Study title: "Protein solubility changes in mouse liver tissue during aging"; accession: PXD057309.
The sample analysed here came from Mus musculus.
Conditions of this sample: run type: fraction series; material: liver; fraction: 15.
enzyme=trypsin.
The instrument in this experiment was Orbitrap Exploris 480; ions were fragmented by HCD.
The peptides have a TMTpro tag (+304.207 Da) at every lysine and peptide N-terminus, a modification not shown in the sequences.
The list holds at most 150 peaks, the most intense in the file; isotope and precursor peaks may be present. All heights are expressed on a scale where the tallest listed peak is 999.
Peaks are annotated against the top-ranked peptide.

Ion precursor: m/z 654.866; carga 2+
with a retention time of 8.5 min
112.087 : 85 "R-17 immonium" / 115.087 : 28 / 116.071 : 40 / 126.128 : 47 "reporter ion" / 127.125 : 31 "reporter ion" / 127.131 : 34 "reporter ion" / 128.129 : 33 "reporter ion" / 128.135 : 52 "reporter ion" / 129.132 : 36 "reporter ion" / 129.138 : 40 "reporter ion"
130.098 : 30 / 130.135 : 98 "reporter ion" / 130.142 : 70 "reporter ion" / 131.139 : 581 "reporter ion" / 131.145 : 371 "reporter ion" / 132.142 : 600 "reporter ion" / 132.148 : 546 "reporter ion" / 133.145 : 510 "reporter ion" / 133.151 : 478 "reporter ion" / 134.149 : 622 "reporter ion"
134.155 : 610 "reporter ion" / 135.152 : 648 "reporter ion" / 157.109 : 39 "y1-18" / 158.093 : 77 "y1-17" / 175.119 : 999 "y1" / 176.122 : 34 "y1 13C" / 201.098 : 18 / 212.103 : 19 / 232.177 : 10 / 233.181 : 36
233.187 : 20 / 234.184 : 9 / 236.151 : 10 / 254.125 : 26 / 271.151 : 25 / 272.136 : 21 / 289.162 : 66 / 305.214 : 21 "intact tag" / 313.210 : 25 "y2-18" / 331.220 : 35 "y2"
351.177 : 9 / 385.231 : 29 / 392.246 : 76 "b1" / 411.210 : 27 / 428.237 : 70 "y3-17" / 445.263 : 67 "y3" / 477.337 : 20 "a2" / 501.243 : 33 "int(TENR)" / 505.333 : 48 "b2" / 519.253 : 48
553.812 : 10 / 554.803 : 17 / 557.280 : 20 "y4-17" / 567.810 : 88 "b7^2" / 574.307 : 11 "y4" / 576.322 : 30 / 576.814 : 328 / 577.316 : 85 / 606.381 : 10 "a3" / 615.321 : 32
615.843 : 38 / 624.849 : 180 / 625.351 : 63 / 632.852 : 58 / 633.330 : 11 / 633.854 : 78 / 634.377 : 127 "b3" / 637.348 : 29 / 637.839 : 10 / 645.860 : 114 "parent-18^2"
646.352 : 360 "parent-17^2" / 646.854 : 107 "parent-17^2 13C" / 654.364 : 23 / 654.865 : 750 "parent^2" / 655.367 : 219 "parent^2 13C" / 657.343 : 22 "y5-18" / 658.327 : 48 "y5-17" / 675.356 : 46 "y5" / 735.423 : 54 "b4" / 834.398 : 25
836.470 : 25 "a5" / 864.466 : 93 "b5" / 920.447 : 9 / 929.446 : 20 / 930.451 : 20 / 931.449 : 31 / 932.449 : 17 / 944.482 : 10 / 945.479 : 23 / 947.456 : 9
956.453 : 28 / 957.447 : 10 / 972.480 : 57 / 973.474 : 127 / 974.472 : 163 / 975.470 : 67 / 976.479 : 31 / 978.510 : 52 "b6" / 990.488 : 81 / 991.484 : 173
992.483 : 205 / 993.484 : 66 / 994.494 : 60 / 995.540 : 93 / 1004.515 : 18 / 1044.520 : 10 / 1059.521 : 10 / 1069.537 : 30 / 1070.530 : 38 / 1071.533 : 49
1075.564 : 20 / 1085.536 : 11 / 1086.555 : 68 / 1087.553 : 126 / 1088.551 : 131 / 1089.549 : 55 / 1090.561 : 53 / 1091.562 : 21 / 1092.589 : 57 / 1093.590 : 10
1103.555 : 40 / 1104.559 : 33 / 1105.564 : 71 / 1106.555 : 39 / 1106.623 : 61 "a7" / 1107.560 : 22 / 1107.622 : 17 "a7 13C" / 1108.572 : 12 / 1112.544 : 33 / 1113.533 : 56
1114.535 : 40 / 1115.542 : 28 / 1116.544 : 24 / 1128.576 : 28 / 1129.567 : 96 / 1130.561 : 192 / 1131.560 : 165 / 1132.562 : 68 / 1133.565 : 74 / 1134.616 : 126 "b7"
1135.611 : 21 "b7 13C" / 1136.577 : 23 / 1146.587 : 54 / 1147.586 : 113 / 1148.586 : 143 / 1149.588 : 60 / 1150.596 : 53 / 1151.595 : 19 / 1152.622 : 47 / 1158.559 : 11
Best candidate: SLETENRR
How sure: 99%
Runners-up: n/a
Calculated mass: 1307.7118 Da; Bonds covered: 7 of 7; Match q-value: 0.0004; Precursor neutral mass: 1307.717 Da; Order taken from the database: none